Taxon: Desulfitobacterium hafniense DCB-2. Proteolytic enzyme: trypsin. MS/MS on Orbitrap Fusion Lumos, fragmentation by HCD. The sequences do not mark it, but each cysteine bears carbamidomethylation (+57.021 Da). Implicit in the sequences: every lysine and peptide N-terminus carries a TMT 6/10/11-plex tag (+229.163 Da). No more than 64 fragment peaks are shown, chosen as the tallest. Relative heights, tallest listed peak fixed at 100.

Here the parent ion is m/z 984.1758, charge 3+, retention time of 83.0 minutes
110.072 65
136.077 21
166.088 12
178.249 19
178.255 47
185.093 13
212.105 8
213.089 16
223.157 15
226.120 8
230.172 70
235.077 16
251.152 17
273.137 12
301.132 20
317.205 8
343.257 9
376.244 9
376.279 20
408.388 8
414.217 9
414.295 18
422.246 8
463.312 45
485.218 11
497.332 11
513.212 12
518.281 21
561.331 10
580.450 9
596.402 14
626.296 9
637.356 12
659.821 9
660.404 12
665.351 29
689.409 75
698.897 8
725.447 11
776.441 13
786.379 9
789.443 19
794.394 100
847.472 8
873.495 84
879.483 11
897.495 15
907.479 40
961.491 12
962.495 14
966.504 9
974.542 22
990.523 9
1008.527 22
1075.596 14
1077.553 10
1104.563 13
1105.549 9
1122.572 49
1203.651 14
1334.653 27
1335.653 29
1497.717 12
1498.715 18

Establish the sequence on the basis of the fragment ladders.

The 3+ precursor at m/z 984.1758 corresponds to a neutral mass of 2949.506 Da.

y series, C-terminal end first, starting from the mass of water plus a proton (19.018):
y1 376.279: +357.261 = K(+229.16)
y2 463.312: +87.033 = S
y4 689.409: +226.097 = a mass that would fit E + P
y5 776.441: +87.032 = S
y6 873.495: +97.054 = P
y7 974.542: +101.047 = T
y8 1075.596: +101.054 = T
y9 1203.651: +128.055 = Q
Taking the last y ion from MH+ leaves 1746.86 = an open gap

In the b series, reading runs from the N-terminus and begins at a proton (1.007):
b1 317.205: +316.198 = S with the terminal +229.16
b3 518.281: +201.076 = a mass that would fit N + S
b4 665.351: +147.070 = F
b5 794.394: +129.043 = E
b6 907.479: +113.085 = L/I
b7 1008.527: +101.048 = T
b8 1122.572: +114.045 = N
b10 1334.653: +212.081 = a mass that would fit D + P
b11 1497.717: +163.064 = Y

Joining the ladders at b 1497.717 and y 1203.651: 250.15 = a mass that would fit H + L/I

So far the sequence reads S{201.076}FELTN{212.081}Y{250.15}QTTPS{226.097}SK, with masses in place of the unread parts. Any L could be I.

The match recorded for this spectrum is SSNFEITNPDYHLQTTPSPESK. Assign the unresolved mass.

Gap 201.076 -> SN (201.075)
Gap 212.081 -> PD (212.080)
Gap 250.15 -> HL (250.143)
Gap 226.097 -> PE (226.095)
Calculated mass 2949.476 Da; observed 2949.506 Da.

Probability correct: 0.99
Identified fragments: 794.394: b5, 873.495: y6, 689.409: y4, 230.172: tag ion, 110.072: Imm-H, 1122.572: b8, 463.312: y2, 907.479: b6, 665.351: b4, 1335.653: b10 isotope, 1334.653: b10, 1008.527: b7, 974.542: y7, 136.077: Imm-Y, 518.281: b3, 301.132: internal YH, 376.279: y1, 1498.715: b11 isotope, 251.152: internal HL, 213.089: internal PD, 223.157: y2-H2O++, 1075.596: y8, 1203.651: y9, 776.441: y5, 185.093: internal PS, 1104.563: b8-H2O, 637.356: a4, 1497.717: b11, 273.137: internal YH-CO, 513.212: internal PDYH, 879.483: a6, 990.523: b7-H2O, 1105.549: b8-NH3, 376.244: a2, 626.296: internal PDYHL, 414.217: internal YHL, 212.105: internal NP, 317.205: b1